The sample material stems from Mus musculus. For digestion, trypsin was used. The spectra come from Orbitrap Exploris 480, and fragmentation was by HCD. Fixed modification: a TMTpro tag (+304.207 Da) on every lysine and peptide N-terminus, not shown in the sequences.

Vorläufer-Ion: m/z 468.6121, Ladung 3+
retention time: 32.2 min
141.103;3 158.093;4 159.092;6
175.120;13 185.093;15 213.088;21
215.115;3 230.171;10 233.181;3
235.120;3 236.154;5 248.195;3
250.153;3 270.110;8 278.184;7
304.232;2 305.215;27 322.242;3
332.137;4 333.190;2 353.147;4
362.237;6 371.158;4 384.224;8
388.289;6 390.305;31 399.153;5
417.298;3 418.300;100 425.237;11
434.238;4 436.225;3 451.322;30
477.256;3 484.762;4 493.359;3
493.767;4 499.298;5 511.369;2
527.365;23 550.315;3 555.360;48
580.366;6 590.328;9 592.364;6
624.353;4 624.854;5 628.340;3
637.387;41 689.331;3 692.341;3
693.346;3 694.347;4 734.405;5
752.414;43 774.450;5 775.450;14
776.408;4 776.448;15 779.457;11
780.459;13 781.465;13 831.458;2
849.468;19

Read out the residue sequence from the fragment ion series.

The neutral mass calculated from the precursor m/z 468.6121 and charge 3+ is 1402.814 Da.

Series: y; read from: C-terminus; start: water plus a proton (19.018):
y1 451.322: +432.304 = K(+304.21)
y2 580.366: +129.044 = E
y3 637.387: +57.021 = G
y4 752.414: +115.027 = D
y5 849.468: +97.054 = P
The whole peptide (MH+) lies 554.35 above the last y ion, matching perhaps H + L/I, after taking off the terminal +304.21 (order unknown)

b ions in order from the N-terminus, measured from a proton (1.007):
b1 418.300: +417.293 = L/I with the terminal +304.21
b2 555.360: +137.060 = H

Matched peptide: IHPDGEK. Calculated mass: 1402.807 Da. The steps do not tell L from I, so the letters chosen there are not shown by the ladders.

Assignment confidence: secure, 99%
Peak labels:
y1: 451.322
y2: 580.366
y3: 637.387
y4: 752.414
y5: 849.468
y5^2: 425.237
y6^2: 493.767
b1: 418.300
b2: 555.360
b2^2: 278.184
b4^2: 384.224
b6^2: 477.256
y4-18: 734.405
y5-18: 831.458
y6-18^2: 484.762
a1: 390.305
a2: 527.365
PD-28 internal: 185.093
PD internal: 213.088
HP internal: 235.120
PDG internal: 270.110
PDGE internal: 399.153
cleaved tag: 305.215